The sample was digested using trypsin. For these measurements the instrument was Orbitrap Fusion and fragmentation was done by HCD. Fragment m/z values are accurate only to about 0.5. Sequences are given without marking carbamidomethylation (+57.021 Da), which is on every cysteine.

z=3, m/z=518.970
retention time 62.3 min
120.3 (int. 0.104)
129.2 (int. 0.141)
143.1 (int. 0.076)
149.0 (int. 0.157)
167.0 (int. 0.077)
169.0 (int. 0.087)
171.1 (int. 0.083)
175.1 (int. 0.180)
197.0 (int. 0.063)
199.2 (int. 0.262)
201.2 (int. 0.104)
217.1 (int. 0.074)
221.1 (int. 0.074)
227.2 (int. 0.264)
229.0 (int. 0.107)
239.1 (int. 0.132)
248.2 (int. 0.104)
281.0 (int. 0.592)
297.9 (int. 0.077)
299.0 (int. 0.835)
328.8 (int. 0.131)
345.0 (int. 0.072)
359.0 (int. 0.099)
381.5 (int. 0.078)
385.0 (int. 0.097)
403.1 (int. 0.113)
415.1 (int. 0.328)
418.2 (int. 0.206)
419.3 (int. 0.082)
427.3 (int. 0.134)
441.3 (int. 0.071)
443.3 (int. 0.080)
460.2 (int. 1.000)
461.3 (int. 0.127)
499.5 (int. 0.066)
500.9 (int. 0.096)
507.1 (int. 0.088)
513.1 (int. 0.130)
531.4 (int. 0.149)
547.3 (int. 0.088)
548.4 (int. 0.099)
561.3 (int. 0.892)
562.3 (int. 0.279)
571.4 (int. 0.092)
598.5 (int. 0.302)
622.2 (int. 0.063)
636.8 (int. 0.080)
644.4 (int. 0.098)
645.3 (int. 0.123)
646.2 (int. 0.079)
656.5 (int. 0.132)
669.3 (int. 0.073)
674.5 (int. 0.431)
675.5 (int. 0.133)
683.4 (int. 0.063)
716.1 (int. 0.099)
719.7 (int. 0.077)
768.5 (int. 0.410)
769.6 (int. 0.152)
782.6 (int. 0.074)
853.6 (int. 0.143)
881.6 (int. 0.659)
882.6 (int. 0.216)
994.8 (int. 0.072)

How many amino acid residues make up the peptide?
It contains 14 residues.

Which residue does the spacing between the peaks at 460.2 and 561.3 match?
A gap of 101.1 fits threonine (T), residue mass 101.0.

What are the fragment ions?
175.1 [y1], 460.2 [y4], 561.3 [y5], 674.5 [y6], 598.5 [b5], 768.5 [b7], 385.0 [b7²⁺], 881.6 [b8], 994.8 [b9], 548.4 [b10²⁺], 443.3 [y4-NH3], 719.7 [y13-H2O²⁺], 513.1 [prec-H2O³⁺], 461.3 [y4 isotope], 562.3 [y5 isotope], 675.5 [y6 isotope], 769.6 [b7 isotope], 882.6 [b8 isotope]

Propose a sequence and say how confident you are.
VNRVEIGLLTGIDR
Posterior probability: 99%

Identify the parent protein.
ATP-binding protein (KEC54_23700, A0AAX3WDA8), residues 58 to 71 (other genes whose proteins hold it: 2).